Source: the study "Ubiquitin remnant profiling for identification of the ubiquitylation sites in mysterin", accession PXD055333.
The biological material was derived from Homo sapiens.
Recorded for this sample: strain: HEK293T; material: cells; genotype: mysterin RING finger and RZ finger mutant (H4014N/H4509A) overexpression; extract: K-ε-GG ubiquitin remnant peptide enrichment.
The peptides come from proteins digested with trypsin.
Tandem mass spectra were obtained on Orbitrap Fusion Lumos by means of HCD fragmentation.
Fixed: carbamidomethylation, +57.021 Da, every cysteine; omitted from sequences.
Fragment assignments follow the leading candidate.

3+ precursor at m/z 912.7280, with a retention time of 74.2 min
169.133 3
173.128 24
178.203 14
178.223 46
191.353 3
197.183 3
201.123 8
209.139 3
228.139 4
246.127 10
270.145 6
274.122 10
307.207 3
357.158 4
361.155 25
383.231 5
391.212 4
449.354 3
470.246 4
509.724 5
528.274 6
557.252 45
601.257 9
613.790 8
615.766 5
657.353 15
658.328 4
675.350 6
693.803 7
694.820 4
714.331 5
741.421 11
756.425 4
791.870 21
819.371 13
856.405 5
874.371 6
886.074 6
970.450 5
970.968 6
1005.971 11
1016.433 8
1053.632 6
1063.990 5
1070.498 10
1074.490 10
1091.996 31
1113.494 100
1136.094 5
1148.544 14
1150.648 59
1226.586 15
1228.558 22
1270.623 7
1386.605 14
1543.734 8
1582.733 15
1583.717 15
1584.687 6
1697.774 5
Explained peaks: none
Best hit: unknown